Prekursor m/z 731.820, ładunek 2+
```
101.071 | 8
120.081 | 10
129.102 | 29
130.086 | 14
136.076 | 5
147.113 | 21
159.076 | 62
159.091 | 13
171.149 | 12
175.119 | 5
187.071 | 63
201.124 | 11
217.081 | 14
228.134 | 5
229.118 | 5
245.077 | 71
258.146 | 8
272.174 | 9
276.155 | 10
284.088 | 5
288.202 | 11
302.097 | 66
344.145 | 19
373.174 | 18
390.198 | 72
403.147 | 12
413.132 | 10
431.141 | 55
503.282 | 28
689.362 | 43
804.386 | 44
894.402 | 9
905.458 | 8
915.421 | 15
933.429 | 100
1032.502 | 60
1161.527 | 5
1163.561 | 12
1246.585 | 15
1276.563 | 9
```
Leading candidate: ADDEDPEKSSGNAK
Conf.: 90%
Molecular formula: C57H91N17O28
Calculated monoisotopic mass: 1461.6219 Da
Source protein: Cation-dependent mannose-6-phosphate receptor (NEMVEDRAFT_v1g239723, A7RP75)
Measured neutral mass: 1461.625 Da
Ions assigned:
  129.102 y1-H2O
  130.086 y1-NH3
  147.113 y1
  159.076 a2
  187.071 b2
  201.124 y2-NH3
  284.088 b3-H2O
  302.097 b3
  403.147 a4
  413.132 b4-H2O
  431.141 b4
  1032.502 y10
  1161.527 y11
  1276.563 y12

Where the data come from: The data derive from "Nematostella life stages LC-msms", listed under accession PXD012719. The sample under study is from Nematostella vectensis. The peptides result from digestion with trypsin. Instrument | Q Exactive. Note that fragments of known charge are reported as if singly charged.